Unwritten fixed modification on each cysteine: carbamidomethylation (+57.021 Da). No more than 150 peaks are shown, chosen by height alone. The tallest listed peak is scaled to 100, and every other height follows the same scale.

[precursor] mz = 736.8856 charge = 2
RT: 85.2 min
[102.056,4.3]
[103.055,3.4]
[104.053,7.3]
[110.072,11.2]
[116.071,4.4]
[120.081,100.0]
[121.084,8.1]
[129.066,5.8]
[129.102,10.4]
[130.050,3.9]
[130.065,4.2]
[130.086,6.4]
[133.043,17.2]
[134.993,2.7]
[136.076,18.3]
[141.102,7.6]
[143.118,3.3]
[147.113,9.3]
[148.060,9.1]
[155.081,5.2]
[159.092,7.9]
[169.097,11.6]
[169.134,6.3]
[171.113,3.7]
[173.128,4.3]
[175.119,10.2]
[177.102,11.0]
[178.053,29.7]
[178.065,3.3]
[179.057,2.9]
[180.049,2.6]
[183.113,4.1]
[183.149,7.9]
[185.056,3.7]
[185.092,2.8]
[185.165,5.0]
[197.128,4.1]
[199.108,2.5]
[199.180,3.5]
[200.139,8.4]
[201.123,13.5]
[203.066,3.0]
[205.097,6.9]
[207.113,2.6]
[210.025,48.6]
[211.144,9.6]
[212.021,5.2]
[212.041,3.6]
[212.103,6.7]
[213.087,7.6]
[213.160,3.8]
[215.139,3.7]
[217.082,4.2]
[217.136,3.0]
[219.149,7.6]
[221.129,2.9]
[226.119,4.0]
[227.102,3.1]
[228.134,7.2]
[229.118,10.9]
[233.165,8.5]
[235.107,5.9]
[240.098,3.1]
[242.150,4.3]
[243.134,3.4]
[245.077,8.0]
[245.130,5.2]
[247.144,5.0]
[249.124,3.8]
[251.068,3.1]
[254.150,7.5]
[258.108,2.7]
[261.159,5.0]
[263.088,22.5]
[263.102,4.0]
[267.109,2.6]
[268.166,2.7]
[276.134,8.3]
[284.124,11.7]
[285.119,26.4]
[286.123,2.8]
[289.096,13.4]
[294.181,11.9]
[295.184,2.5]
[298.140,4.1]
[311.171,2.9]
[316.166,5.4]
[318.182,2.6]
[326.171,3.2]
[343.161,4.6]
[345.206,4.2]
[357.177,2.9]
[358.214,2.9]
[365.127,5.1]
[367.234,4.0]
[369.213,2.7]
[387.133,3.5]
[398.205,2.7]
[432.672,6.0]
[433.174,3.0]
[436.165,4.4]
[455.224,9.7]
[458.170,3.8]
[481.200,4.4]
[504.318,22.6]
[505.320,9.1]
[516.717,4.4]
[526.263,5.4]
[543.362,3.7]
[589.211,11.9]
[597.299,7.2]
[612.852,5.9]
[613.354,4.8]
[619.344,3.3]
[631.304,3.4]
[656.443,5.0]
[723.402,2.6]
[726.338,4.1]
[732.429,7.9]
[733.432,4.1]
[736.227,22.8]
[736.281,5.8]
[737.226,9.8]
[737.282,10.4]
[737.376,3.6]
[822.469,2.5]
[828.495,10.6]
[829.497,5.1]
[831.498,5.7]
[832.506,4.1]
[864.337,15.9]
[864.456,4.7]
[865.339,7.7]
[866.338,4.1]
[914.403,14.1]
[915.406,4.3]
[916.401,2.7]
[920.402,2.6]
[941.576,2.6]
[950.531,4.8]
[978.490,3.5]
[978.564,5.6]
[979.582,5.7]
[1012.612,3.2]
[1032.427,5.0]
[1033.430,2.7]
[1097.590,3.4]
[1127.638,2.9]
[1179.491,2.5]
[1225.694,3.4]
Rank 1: GPVLLQDVQFLDE, 80% or anything else, 20%
Marked peaks: 102.056 (imm E), 120.081 (imm F), 121.084 (imm F M+1), 130.050 (y1-H2O), 148.060 (y1), 155.081 (b2), 245.077 (y2-H2O), 254.150 (b3), 263.088 (y2), 367.234 (b4), 723.402 (b7), 822.469 (b8), 950.531 (b9), 1097.590 (b10)

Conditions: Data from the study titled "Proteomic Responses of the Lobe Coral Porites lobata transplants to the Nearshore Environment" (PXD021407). The biological source of the sample is Porites lobata. Coral host S9 fraction in 6 M urea, centrifuged to remove zooxanthellae; reduced, alkylated, trypsin-digested; nanoLC C18 (5-35% acetonitrile, 90 min) on Q Exactive, top-20 DDA, triplicate injections, QC every 5th injection. The sample: material: coral fragment; extract: host S9 post-mitochondrial protein fraction, tryptic digest. Enzyme: trypsin. Fragmentation by HCD; spectra measured on Q Exactive.